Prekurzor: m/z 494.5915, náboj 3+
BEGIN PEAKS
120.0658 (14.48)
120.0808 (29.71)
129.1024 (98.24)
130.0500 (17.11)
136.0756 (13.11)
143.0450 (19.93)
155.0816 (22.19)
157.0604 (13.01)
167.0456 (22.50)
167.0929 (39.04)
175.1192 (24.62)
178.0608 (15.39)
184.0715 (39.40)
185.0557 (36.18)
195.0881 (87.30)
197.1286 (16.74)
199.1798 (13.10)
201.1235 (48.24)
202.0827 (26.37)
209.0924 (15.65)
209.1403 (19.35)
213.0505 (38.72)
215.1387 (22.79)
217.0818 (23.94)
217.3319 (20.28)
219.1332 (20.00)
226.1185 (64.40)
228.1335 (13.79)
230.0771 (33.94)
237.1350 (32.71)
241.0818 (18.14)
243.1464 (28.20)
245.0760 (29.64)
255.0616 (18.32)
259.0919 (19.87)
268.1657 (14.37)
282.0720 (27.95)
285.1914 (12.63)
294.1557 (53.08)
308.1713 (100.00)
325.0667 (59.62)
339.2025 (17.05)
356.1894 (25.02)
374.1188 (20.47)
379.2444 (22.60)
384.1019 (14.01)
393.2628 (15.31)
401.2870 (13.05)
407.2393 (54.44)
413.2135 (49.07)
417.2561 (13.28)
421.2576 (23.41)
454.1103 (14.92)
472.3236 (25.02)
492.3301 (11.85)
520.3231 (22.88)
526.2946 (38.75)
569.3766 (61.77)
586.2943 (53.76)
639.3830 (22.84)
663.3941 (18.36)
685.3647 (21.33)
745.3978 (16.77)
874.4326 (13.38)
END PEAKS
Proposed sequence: NDEELNKLLGHVT (99%)
Chemical formula: C63H104N18O23 | Precursor error: +0.3 ppm | Share of listed intensity explained: 17% | Cleavages seen: 7 of 12 | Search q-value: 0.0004 | Termini: one end was not made by the enzyme
Identified fragments:
| m/z | ion |
|---|---|
| 120.0658 | y1 |
| 201.1235 | y2-H2O |
| 202.0827 | a2 |
| 213.0505 | b2-NH3 |
| 219.1332 | y2 |
| 230.0771 | b2 |
| 356.1894 | y3 |
| 413.2135 | y4 |
| 526.2946 | y5 |
| 639.3830 | y6 |

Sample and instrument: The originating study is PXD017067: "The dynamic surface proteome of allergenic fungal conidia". Proteolysis: trypsin. The experiment used Q Exactive as its mass spectrometer.